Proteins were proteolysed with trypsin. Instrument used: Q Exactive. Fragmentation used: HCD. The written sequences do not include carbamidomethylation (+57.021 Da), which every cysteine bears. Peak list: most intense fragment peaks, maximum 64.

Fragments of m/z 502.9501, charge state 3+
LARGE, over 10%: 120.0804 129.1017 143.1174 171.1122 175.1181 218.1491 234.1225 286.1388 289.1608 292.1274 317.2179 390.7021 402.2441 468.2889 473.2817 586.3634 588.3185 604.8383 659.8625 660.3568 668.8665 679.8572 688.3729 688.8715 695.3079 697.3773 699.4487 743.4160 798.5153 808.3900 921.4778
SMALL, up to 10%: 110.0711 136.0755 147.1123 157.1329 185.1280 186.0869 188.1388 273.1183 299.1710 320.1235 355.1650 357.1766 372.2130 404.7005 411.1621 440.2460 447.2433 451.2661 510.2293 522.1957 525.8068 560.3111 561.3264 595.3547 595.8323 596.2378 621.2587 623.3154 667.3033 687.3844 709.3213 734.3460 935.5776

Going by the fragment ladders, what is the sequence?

The precursor at m/z 502.9501, charge 3+, has a neutral mass of 1505.828 Da.

y series, C-terminal residue first, counted from water plus a proton (19.018):
y1 175.1181: +156.1003 = R
y? 289.1608: +114.0427 = a mass that would fit N, or G + G
y? 402.2441: +113.0833 = L/I
y? 473.2817: +71.0376 = A
y? 586.3634: +113.0817 = L/I
y? 699.4487: +113.0853 = L/I
y? 798.5153: +99.0666 = V
y? 935.5776: +137.0623 = H
From the last y ion to the whole peptide (MH+): 571.26 = a stretch that the mass alone does not identify

b series, N-terminal end first, starting from the mass of a proton (1.007):
b2 171.1122: +170.1049 = a gap consistent with A + V, or G + L/I
b3 299.1710: +128.0588 = Q
b? 709.3213: +410.1503 = a stretch that the mass alone does not identify
b? 808.3900: +99.0687 = V
b? 921.4778: +113.0878 = L/I

The complement of y 935.5776 lies 273.09 from b 299.1710: a gap consistent with S + W

From these steps alone: [170.1049]Q[273.09]HVLLAL[114.0427]R. Leu and Ile weigh the same, so both are written L.

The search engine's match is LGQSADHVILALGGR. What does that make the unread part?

The gap of 170.1049 is LG, calculated 170.106.
The gap of 273.09 is SAD, calculated 273.096.
The gap of 114.0427 is GG, calculated 114.043.
Whole peptide: calculated 1505.831 Da, measured 1505.828.

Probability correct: 0.99
Annotation: 697.3773: y14²⁺ | 699.4487: y7 | 473.2817: y5 | 586.3634: y6 | 604.8383: y12²⁺ | 402.2441: y4 | 289.1608: y3 | 660.3568: y13-NH3²⁺ | 798.5153: y8 | 171.1122: b2 | 688.8715: y14-NH3²⁺ | 659.8625: y13-H2O²⁺ | 143.1174: a2 | 808.3900: b8 | 175.1181: y1 | 468.2889: y9²⁺ | 688.3729: y14-H2O²⁺ | 668.8665: y13²⁺ | 921.4778: b9 | 561.3264: y11²⁺ | 709.3213: b7 | 595.8323: y12-H2O²⁺ | 935.5776: y9 | 186.0869: int. GQ | 110.0711: imm. H | 299.1710: b3 | 411.1621: int. SADH | 404.7005: b8²⁺ | 273.1183: int. GQS | 157.1329: int. LA-CO | 355.1650: b7²⁺ | 185.1280: int. LA | 525.8068: y10²⁺